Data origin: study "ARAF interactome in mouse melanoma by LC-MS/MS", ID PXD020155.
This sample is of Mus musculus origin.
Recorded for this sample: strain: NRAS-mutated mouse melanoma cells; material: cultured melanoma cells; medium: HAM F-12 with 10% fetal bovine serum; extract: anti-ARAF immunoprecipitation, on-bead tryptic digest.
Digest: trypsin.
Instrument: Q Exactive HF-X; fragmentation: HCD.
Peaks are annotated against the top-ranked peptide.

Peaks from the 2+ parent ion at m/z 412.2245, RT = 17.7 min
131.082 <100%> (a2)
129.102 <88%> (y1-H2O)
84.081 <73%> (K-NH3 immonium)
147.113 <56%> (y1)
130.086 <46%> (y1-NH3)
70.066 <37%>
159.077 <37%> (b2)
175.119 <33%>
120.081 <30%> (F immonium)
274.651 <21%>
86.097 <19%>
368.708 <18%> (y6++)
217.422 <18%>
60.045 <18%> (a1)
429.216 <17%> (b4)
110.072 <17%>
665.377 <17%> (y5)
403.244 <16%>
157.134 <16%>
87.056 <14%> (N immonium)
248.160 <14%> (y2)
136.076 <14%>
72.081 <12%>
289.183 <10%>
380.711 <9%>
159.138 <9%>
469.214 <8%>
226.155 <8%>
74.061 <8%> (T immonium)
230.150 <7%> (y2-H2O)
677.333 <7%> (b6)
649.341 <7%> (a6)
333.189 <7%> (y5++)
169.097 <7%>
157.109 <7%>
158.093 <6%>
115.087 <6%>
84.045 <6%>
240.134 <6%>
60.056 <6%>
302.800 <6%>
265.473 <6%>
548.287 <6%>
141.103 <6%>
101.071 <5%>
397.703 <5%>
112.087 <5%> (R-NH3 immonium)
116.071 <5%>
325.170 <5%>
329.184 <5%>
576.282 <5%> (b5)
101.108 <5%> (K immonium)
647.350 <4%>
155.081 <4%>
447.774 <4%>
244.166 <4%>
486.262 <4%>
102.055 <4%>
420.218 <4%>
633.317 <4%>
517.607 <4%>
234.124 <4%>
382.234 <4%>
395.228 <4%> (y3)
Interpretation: SANRFTK
Estimated confidence: 95%
PTMs: none | Formula: C35H58N12O11 | Calculated monoisotopic mass: 822.4348 Da | Precursor error: -0.4 ppm | Explained intensity: 60% | Bond coverage: 5 of 6 | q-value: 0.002 | Species: Mus musculus | Measured neutral mass: 822.434 Da | Peptide ends: one end was not made by the enzyme | Order not fixed by the main ion series: N3-R4